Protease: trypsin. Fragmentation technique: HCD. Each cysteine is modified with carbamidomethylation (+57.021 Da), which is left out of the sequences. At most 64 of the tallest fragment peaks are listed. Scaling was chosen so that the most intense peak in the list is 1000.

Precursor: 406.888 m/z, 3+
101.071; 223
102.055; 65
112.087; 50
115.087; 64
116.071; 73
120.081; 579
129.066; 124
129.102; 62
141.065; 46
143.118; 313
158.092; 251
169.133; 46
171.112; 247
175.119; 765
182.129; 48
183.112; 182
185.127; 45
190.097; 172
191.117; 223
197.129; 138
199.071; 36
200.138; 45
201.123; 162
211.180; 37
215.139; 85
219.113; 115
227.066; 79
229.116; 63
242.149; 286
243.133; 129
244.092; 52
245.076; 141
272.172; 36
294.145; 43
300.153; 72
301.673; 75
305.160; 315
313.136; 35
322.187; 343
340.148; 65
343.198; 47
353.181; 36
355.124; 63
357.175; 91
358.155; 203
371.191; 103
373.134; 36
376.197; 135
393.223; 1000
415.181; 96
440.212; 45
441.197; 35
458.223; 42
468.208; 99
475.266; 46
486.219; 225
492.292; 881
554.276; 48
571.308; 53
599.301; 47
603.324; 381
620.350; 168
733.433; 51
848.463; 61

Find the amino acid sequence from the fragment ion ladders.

The precursor is at m/z 406.888, its charge is 3+, and its neutral mass is 1217.642 Da.

y ions: C-terminus first, starting mass water plus a proton (19.018):
y1 175.119: +156.101 = R
y2 322.187: +147.068 = F
y3 393.223: +71.036 = A
y4 492.292: +99.069 = V
y5 620.350: +128.058 = Q
y6 733.433: +113.083 = L/I
y7 848.463: +115.030 = D
Subtracting the last y ion from MH+: 370.19 = a gap of unknown composition

b ladder as read from the N-terminus, with a proton (1.007) as the base:
b? 129.066: +128.059 = a gap that could be Q, or A + G
b? 242.149: +113.083 = L/I
b? 371.191: +129.042 = E
b? 486.219: +115.028 = D
b? 599.301: +113.082 = L/I

Result: <128.059>LEDLQVAFR, incomplete where a mass is shown. Any L could be I.

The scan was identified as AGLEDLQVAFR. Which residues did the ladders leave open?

128.059: AG, 128.059 by calculation
Whole peptide: calculated 1217.640 Da, measured 1217.642.

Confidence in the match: very high, 99%
Peaks accounted for:
  101.07 a2
  102.06 imm. E
  112.09 imm. R-NH3
  120.08 imm. F
  129.07 b2
  143.12 GL-CO internal
  158.09 y1-NH3
  171.11 GL internal
  175.12 y1
  191.12 AF-CO internal
  201.12 DL-CO internal
  215.14 LE-CO internal
  219.11 AF internal
  227.07 ED-H2O internal
  229.12 DL internal
  242.15 b3
  243.13 LE internal
  245.08 ED internal
  300.15 GLE internal
  305.16 y2-NH3
  322.19 y2
  343.20 a4
  353.18 b4-H2O
  357.18 DLQ internal
  371.19 b4
  376.20 y3-NH3
  393.22 y3
  415.18 GLED internal
  458.22 a5
  468.21 b5-H2O
  475.27 y4-NH3
  486.22 b5
  492.29 y4
  571.31 a6
  599.30 b6
  603.32 y5-NH3
  620.35 y5
  733.43 y6
  848.46 y7